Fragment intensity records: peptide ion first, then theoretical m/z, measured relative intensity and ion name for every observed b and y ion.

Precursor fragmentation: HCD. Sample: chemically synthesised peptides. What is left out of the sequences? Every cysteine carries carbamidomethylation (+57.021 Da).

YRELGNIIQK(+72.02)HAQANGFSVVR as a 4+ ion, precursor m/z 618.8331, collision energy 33
175.1190 34 y1
274.1874 13 y2
304.1818 4 y5++
367.1850 8 b6++
373.2558 10 y3
449.2143 6 b3
460.2878 62 y4
499.2720 8 b12+++
593.3098 18 y11++
607.3562 13 y5
619.3198 25 b5
664.3777 27 y6
693.3679 10 y12++
712.8859 7 b11++
733.3628 100 b6
748.4044 31 b12++
757.3972 12 y13++
778.4206 23 y7
812.4337 17 b13++
813.9391 29 y14++
846.4468 53 b7
847.9523 5 b14++
849.4577 19 y8
933.4845 16 b16++
959.5309 24 b8
977.5163 26 y9
1048.5535 23 y10
1087.5895 6 b9
1185.6123 12 y11
1385.7284 4 y12

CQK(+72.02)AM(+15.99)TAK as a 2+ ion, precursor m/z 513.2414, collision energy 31
147.1128 48 y1
218.1499 27 y2
319.1976 38 y3
369.1967 5 y6++
433.2260 7 y7++
466.2330 31 y4
537.2701 91 y5
737.3862 100 y6
865.4448 8 y7
879.3699 1 b7

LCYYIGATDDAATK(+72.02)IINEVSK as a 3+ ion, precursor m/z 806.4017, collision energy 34
147.1128 46 y1
234.1448 48 y2
333.2133 31 y3
462.2558 29 y4
576.2988 75 y5
689.3828 100 y6
770.3542 20 b6
802.4669 96 y7
1002.5830 48 y8
1103.6306 66 y9
1174.6677 27 y10
1245.7048 11 y11
1360.7318 9 y12

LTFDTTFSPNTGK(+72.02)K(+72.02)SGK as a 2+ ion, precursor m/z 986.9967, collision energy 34
147.1128 11 y1
204.1343 11 y2
215.1390 19 b2
291.1663 18 y3
477.2344 6 b4
491.2824 25 y4
578.2820 3 b5
691.3985 10 y5
748.4199 20 y6
849.4677 15 y7
963.5106 8 y8
1060.5634 100 y9
1147.5953 54 y10
1294.6637 30 y11
1395.7114 17 y12
1496.7592 7 y13
1611.7860 5 y14